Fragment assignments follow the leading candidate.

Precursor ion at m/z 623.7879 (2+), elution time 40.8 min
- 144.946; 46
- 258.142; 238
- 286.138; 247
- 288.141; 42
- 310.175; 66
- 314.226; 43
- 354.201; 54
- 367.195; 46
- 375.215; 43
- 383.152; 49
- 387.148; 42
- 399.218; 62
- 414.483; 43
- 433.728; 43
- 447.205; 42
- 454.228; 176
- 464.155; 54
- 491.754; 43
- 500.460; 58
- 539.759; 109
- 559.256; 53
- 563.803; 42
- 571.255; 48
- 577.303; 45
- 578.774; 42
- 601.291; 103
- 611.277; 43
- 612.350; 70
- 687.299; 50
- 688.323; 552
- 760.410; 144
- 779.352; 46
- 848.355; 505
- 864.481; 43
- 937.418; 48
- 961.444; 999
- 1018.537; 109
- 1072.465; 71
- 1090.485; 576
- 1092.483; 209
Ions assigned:
310.175 y2
367.195 y3
454.228 y4
601.291 y5
688.323 y6
848.355 y7
961.444 y8
1090.485 y9
286.138 b2
399.218 b3
559.256 b4
937.418 b8
1072.465 y9-H2O
258.142 a2
Proposed peptide: (cam)-VELC(cam)SFSGYK (prob. 85%); else another sequence or form (prob. 15%)
Theoretical neutral mass: 1245.5700 Da
Error: -7.0 ppm
Explained intensity: 70%
Backbone bonds with an ion: 8 of 9
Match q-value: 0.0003
Source protein: Large ribosomal subunit protein eL24 (RPL24, P83731)
Protein positions: 3-12
Taxon: Homo sapiens
Neutral mass: 1245.561 Da
Order not shown by the fragments: Y9-K10

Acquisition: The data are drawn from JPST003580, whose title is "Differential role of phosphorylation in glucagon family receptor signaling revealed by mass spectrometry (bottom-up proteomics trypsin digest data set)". Sampled organism(s): Homo sapiens. Sample details: strain: FreeStyle 293-F; material: cells; treatment: glucagon (1-29); dose: 1 µM; time: 10 min. The digesting enzyme was trypsin.